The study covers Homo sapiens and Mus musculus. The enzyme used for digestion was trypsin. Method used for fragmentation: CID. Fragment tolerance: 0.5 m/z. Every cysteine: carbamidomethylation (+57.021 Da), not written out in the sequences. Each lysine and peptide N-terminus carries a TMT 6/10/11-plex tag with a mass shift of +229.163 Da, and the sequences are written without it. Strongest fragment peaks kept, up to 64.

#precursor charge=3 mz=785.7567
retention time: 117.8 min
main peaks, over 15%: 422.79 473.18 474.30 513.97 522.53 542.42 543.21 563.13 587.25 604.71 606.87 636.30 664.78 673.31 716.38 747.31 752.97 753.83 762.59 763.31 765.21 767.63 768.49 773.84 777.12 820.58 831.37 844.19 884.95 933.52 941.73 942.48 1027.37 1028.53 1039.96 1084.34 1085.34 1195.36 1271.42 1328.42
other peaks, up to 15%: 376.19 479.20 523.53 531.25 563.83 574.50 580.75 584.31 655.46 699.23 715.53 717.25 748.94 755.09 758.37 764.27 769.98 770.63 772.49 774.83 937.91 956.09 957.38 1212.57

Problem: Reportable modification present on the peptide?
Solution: No, nothing to report.

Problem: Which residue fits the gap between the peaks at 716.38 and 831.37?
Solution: It works out to 114.99, which fits aspartate (D) (residue mass 115.03).

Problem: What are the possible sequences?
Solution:
1. LHGCFLSVQGPVDENPK (99%)

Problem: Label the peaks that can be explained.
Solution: y1 +K (376.19), y2 +P (473.18), y3 +N (587.25), y4 +E (716.38), y5 +D (831.37), y7 +PV (1027.37), y8 +G (1084.34), y9 +Q (1212.57), y9 2+ (606.87), b5 (844.19), b5 2+ (422.79), b6 +L (957.38), b6 2+ (479.20), b7 2+ +S (522.53), b9 +VQ (1271.42), b9 2+ (636.30), b10 +G (1328.42), b10 2+ (664.78), b13 2+ +PVD (820.58), b14 2+ +E (884.95), b15 2+ +N (941.73), y4-NH3 (699.23), b12-H2O 2+ (753.83), y2 isotope (474.30), y4 isotope (717.25), y7 isotope (1028.53), y8 isotope (1085.34)

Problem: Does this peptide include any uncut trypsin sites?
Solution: Zero.

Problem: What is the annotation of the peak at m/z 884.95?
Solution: m/z: 884.95 | Ion: b14 2+ | Description: the first 14 residues (LHGCFLSVQGPVDE), charge 2+

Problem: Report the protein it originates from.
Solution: S phase cyclin A-associated protein in the ER (Scaper, F8VQ70, Mus musculus), residues 1114 to 1130.

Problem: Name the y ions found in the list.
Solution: y1, y2, y3, y4, y5, y7, y8 and y9.